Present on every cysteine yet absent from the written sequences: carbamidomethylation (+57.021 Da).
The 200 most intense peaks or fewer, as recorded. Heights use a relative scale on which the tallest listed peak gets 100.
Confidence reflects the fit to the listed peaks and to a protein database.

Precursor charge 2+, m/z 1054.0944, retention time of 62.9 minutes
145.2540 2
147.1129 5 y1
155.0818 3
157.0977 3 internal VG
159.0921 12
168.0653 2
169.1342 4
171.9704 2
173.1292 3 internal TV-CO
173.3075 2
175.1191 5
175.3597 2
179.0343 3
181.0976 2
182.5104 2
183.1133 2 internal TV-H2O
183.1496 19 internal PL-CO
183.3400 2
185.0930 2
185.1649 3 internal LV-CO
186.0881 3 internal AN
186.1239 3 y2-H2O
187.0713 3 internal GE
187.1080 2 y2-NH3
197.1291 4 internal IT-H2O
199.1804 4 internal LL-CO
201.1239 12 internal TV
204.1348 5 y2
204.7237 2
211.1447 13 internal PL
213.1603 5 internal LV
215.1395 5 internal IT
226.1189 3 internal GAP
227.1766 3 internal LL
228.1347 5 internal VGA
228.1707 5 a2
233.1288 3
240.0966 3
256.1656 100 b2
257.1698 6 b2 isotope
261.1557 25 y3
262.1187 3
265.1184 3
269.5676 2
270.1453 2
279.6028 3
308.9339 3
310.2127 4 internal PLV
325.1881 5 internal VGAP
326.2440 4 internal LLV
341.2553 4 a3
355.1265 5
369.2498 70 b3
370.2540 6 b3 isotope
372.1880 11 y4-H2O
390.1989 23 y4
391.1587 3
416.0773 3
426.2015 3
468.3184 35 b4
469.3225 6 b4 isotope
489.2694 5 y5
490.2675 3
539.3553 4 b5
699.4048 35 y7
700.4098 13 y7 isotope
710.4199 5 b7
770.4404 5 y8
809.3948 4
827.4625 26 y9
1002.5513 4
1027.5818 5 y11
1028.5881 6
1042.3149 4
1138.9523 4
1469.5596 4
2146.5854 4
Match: [+43.0058]-VLLVANGEQITVGAPLVEGGK, 90%
Modified residues: carbamylation on the N-terminus | Molecular formula: C93H159N25O30 | Share of listed intensity explained: 81% | Backbone bonds with an ion: 14 of 20 | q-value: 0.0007 | Source protein: Large ribosomal subunit protein bL21 (rplU, A0A191W197) | Species: Vibrio anguillarum | Residues the ladder does not order: V1-L2, N6-G7, E8-I10, T11-V12, P15-L16

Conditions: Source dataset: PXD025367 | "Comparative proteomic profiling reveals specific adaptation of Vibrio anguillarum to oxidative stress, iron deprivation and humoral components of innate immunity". Sample source (organism): Vibrio anguillarum. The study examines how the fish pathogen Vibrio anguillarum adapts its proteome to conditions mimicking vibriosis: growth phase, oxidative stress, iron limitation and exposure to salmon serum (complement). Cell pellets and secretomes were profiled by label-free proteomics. Cultures in LB with 2% salt (LBs20) at 25°C harvested at several OD600 values or grown in M9va with salmon serum; pellet and secretome separated, bead homogenization, TCA precipitation, trypsin digestion, nanoLC-MS/MS on Ultimate 3000 with Q Exactive. The peptides come from proteins digested with trypsin. Fragment spectra were generated by HCD and measured on Q Exactive.